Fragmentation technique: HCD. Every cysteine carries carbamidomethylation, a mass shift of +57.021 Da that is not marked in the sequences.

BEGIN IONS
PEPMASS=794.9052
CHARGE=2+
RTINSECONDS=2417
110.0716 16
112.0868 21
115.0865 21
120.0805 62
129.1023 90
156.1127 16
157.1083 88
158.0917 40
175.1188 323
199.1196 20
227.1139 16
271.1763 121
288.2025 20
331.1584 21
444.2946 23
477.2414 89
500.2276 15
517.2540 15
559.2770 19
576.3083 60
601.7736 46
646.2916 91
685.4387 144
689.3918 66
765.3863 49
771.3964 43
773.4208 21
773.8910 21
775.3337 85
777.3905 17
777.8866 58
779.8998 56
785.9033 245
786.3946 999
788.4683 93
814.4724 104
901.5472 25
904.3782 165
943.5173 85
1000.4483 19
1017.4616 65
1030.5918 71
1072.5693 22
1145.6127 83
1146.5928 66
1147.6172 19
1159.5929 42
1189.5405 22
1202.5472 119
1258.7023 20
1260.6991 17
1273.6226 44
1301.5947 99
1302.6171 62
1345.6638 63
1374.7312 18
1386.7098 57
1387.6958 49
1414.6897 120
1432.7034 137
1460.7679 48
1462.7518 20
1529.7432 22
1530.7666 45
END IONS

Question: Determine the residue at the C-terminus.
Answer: Arginine, symbol R.

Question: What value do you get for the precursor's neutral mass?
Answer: Applying (m/z − 1.00728) × 2 yields 1587.796 Da.

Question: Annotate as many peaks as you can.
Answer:
- y1, 175.1188
- y2, 288.2025
- y4, 444.2946
- y6, 685.4387
- y7, 814.4724
- y8, 943.5173
- y9, 1072.5693
- y10, 1159.5929
- y11, 1345.6638
- y12, 1432.7034
- b4, 517.2540
- b5, 646.2916
- b6, 775.3337
- b7, 904.3782
- b8, 1017.4616
- b10, 1202.5472
- b10++, 601.7736
- b11, 1301.5947
- b12, 1414.6897
- y1-H2O, 157.1083
- y1-NH3, 158.0917
- y2-NH3, 271.1763
- b2-NH3, 227.1139
- b4-NH3, 500.2276
- b8-NH3, 1000.4483
- a11, 1273.6226
- precursor-H2O++, 785.9033
- precursor-NH3++, 786.3946
- imm R-NH3, 112.0868

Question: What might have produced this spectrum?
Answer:
- RSWSEEELQGVLR [0.99]

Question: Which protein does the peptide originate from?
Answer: Dipeptidase 3 (DPEP3, Q9H4B8), residues 386 to 398.